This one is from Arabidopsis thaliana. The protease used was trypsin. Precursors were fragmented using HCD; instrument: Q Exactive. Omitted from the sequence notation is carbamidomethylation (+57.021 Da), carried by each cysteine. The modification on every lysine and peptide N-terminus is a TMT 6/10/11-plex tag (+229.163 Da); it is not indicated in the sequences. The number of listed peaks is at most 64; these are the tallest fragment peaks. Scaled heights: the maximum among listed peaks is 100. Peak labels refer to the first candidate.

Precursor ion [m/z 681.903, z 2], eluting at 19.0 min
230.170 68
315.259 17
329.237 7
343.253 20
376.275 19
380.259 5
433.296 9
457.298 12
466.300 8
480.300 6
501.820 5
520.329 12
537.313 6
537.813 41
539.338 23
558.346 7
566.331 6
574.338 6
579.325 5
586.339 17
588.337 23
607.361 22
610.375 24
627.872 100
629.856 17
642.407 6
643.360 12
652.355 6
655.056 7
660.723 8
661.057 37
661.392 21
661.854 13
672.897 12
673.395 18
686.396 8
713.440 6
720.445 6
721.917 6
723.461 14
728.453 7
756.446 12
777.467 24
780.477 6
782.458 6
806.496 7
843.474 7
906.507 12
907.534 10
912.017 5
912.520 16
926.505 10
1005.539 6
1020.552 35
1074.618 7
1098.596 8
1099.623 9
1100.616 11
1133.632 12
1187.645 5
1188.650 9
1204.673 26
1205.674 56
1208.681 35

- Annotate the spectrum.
  376.28 → y1 +K
433.30 → y2 +G
520.33 → y3 +S
607.36 → y4 +S
720.45 → y5 +L
777.47 → y6 +G
906.51 → y7 +E
1020.55 → y8 +N
343.25 → b1 +I
457.30 → b2 +N
586.34 → b3 +E
643.36 → b4 +G
756.45 → b5 +L
843.47 → b6 +S
315.26 → a1
558.35 → a3
728.45 → a5
672.90 → prec-H2O^2+
673.40 → prec-NH3^2+
230.17 → whole tag

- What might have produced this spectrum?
    INEGLSSGK, 0.99